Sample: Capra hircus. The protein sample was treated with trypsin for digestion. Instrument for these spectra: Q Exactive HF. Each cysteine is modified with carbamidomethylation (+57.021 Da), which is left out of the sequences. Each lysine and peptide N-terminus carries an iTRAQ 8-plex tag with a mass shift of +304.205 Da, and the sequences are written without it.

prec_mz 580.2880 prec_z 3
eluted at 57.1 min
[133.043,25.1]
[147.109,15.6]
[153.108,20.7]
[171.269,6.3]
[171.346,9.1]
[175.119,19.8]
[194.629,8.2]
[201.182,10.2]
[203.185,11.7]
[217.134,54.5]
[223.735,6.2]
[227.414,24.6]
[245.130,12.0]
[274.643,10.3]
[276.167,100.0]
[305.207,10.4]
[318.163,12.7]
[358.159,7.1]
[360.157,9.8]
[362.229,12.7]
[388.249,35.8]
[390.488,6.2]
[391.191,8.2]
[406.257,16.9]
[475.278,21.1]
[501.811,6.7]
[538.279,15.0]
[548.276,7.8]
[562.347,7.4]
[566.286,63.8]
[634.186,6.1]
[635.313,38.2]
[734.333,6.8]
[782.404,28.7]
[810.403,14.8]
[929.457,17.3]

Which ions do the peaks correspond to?
133.043 = Imm-C(cam) | 175.119 = y1 | 217.134 = internal PF-CO | 245.130 = internal PF | 276.167 = y2 | 318.163 = y5 2+ | 360.157 = internal PFD | 391.191 = y3 | 406.257 = b1 | 548.276 = b2-H2O | 566.286 = b2 | 635.313 = y5 | 810.403 = b4 | 929.457 = y7

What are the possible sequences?
TCPFFFPFDTR (secure)